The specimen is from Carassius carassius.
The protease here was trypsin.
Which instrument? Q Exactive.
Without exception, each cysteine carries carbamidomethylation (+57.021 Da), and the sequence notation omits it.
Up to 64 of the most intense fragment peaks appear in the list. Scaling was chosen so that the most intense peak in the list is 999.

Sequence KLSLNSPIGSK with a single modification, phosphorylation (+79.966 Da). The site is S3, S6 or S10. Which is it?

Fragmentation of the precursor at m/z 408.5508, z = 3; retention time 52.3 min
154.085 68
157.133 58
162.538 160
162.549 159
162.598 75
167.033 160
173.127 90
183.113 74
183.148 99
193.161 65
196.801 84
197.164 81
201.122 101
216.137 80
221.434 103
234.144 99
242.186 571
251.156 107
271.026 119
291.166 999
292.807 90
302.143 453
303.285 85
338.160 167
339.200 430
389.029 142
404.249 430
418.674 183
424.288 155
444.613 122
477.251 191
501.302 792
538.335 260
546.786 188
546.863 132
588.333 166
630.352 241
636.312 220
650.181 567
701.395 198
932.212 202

The signal assigned to y6 at 588.333 and b5 at 636.312 is compatible with S3 and not with S6. A modification at S3 accounts for y3 at 291.166, y4 at 404.249 and y5 at 501.302, whereas one at S10 does not. The answer is S3, corresponding to KLS[Phospho]LNSPIGSK.

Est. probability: 99%
Annotated peaks: 291.166 y3, 501.302 y5, 242.186 b2, 404.249 y4, 538.335 b5-H3PO4, 636.312 b5, 588.333 y6, 424.288 b4-H3PO4, 251.156 y5++, 234.144 y2, 216.137 y2-H2O